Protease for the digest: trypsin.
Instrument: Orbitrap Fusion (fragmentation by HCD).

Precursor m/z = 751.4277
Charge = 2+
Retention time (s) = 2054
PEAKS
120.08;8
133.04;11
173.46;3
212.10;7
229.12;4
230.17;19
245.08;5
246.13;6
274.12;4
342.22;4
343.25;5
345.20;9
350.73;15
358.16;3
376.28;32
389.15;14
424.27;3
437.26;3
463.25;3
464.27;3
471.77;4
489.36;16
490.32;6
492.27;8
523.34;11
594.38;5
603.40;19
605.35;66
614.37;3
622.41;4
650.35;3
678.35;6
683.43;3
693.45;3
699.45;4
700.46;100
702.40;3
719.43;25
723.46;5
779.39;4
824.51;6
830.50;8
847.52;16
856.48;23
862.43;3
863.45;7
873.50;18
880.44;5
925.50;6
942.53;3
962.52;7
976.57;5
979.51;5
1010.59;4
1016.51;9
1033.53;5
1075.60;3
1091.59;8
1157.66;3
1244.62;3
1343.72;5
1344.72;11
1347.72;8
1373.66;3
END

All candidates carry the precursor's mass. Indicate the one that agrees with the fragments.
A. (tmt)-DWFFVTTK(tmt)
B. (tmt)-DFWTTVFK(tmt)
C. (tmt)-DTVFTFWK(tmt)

B, (tmt)-DFWTTVFK(tmt).

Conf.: almost certain, 99%
Annotation:
ion	m/z
y1	376.28
y2	523.34
y3	622.41
y4	723.46
y5	824.51
y6	1010.59
y7	1157.66
b1	345.20
b2	492.27
b3	678.35
b4	779.39
b5	880.44
b6	979.51
b5-H2O	862.43
a2	464.27
a3	650.35
imm F	120.08
whole tag	230.17